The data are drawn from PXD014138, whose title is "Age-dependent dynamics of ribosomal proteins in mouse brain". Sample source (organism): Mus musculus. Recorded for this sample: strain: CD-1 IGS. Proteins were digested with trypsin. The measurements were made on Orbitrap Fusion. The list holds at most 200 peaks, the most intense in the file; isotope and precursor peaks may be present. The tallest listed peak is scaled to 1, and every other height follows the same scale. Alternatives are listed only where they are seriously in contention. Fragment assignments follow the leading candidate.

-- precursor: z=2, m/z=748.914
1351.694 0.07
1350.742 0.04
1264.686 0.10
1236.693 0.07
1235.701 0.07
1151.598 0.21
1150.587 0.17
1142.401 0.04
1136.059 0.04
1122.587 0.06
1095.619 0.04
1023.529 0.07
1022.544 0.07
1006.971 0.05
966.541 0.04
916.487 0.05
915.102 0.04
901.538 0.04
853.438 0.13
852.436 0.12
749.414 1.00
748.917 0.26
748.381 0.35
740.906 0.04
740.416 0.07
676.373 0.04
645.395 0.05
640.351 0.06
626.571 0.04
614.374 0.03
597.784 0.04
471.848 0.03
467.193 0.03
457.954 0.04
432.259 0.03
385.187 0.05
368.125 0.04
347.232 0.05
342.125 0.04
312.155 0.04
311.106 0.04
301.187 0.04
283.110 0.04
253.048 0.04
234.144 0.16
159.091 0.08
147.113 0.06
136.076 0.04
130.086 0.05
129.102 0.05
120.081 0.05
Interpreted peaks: y_1 +K = 147.113, y_2 +S = 234.144, y_3 +L = 347.232, y_6 +LGQ = 645.395, b_3 +[Formyl]-LGW = 385.187, b_5 +VR = 640.351, b_7 +PD = 852.436, b_9 +LG = 1022.544, b_10 +Q = 1150.587, b_12 +LS = 1350.742, y_1-H2O = 129.102, y_1-NH3 = 130.086, y_10-NH3 = 1095.619, parent-NH3²⁺ = 740.416, parent²⁺ = 748.917, imm. W = 159.091, b_7+i = 853.438, b_10+i = 1151.598
Candidates, best first: {"[Formyl]-LGWVRPDLGQLSK": "90%"}
Modified residues: formylation on the N-terminus | Calculated monoisotopic mass: 1495.8147 Da | Intensity explained: 38% | Backbone bonds with an ion: 7 of 12 | Protein match: NADH dehydrogenase [ubiquinone] 1 alpha subcomplex subunit 8 (Ndufa8, Q9DCJ5) | Organism: Mus musculus | Order not shown by the fragments: L1-W3, V4-R5, P6-D7, L8-G9